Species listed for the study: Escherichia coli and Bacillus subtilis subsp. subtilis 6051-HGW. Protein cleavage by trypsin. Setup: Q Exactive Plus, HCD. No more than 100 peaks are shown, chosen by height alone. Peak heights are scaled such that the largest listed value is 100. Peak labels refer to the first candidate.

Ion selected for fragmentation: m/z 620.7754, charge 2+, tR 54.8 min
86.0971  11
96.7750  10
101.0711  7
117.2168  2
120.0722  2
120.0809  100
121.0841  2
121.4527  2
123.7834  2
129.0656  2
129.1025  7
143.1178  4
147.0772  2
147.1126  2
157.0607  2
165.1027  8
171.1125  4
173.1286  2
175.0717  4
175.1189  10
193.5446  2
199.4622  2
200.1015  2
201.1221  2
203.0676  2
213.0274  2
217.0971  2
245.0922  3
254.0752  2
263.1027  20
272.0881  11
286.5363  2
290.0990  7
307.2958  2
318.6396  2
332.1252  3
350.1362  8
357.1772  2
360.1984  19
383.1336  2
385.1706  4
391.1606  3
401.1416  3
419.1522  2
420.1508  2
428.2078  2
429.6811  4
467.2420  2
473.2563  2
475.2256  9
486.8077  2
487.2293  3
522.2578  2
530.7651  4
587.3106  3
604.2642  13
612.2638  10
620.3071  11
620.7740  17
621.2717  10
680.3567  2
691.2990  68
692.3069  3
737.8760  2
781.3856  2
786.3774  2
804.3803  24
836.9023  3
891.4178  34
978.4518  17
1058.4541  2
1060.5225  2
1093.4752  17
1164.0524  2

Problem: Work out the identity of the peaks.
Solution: 86.0971: Imm-L/I, 101.0711: Imm-Q, 120.0809: Imm-F, 121.0841: Imm-F iso1, 147.0772: internal SS-CO, 157.0607: internal SS-H2O, 173.1286: internal SL-CO, 175.0717: internal SS, 175.1189: y(1), 201.1221: internal SL, 203.0676: internal N[Deamidated]S, 245.0922: b(2)-H2O, 263.1027: b(2), 272.0881: internal N[Deamidated]SS-H2O, 290.0990: internal N[Deamidated]SS, 332.1252: b(3)-H2O, 350.1362: b(3), 360.1984: y(3), 419.1522: b(4)-H2O, 475.2256: y(4), 604.2642: y(5), 612.2638: precursor-NH3^2, 620.7740: precursor^2, 621.2717: precursor^2 iso1, 691.2990: y(6), 692.3069: y(6) iso1, 786.3774: y(7)-H2O, 804.3803: y(7), 891.4178: y(8), 978.4518: y(9), 1093.4752: y(10)

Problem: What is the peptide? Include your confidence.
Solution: FN[Deamidated]SSLSEDGQR (0.99)

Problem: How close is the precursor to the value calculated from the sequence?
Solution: m/z calculated: 620.7757. Resulting error: -0.4 ppm.

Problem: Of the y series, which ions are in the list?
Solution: y1, y3, y4, y5, y6, y7, y8, y9 and y10.

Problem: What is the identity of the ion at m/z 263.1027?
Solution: At m/z 263.1027: b(2), corresponding to the first 2 residues (FN), charge 1+.